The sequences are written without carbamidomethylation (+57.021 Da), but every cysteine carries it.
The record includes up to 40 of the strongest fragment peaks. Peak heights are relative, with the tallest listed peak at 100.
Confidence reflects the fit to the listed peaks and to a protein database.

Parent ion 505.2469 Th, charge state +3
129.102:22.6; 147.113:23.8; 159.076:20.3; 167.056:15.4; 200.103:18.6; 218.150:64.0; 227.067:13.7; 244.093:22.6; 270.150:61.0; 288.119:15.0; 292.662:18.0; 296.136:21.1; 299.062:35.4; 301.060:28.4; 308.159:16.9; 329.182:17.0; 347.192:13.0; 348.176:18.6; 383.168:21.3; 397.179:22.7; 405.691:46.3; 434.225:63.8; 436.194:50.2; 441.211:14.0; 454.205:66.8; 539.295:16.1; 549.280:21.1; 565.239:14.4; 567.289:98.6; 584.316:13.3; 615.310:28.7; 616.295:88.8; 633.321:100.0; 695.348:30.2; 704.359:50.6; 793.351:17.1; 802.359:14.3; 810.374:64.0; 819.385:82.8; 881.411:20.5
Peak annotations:
- y(1) +K, 147.113
- y(2) +A, 218.150
- y(3) +E, 347.192
- y(4) +S, 434.225
- y(6) +QA, 633.321
- y(7) +A, 704.359
- y(8) +D, 819.385
- b(2) +AS, 159.076
- b(3) +H, 296.136
- b(4) +S, 383.168
- b(5) +A, 454.205
- b(6) +L, 567.289
- b(7) +Q, 695.348
- b(7)^2+, 348.176
- b(8) +D, 810.374
- b(8)^2+, 405.691
- b(9) +A, 881.411
- b(9)^2+, 441.211
- y(1)-H2O, 129.102
- y(3)-H2O, 329.182
- y(6)-H2O, 615.310
- y(6)-NH3, 616.295
- y(6)-H2O^2+, 308.159
- y(8)-NH3, 802.359
- b(5)-H2O, 436.194
- b(6)-H2O, 549.280
- b(8)-NH3, 793.351
- b(8)-NH3^2+, 397.179
- a(6), 539.295
- int AQ, 200.103
- int QD, 244.093
- int ASE, 288.119
Suggested sequence: ASHSALQDAQASEAK
Est. probability: 0.99
Other candidates: none close
Modified residues: none; Precursor error: +1.3 ppm; Bonds covered: 12 of 14

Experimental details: Sample source (organism): Homo sapiens. The peptide ions were fragmented by HCD.